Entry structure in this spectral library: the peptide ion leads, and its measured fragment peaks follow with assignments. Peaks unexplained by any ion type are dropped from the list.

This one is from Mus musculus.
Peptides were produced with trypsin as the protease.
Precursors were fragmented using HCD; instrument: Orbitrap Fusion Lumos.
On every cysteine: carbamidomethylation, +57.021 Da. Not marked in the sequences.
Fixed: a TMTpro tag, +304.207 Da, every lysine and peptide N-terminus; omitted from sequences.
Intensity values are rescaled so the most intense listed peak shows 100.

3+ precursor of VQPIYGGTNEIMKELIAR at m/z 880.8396
136.076 12 immonium Y
175.119 27 y1
246.156 17 y2
305.214 30 whole tag
359.241 9 y3
376.288 32 a1
404.283 98 b1
472.323 22 y4
504.347 11 a2
532.342 100 b2
601.366 12 y5
714.487 8 a4
742.479 30 b4
868.489 10 y13^2
905.544 8 b5
950.023 11 y14^2
950.522 21 y14^2 M+1
1055.090 24 y16^2
1110.612 31 y17-NH3^2
1164.712 12 y7
1234.687 12 b9
1277.787 8 y8
1735.977 15 y13
1899.031 7 y14
1900.041 13 y14 M+1
Chance of being right: 0.99

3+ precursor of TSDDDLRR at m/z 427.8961
112.087 9 immonium R-NH3
158.092 5 y1-NH3
175.119 53 y1
214.143 8 y3-NH3^2
222.656 100 y3^2
270.193 5 internal LR
280.169 24 y4^2
305.215 9 whole tag
314.194 13 y2-NH3
337.683 20 y5^2
406.262 11 b1
444.304 7 y3
475.286 4 b2-H2O
493.295 5 b2
542.305 8 y4-NH3
559.330 4 y4
608.322 10 b3
657.333 7 y5-NH3
723.349 7 b4
772.359 6 y6-NH3
838.377 9 b5
859.392 12 y7-NH3
Chance of being right: 0.99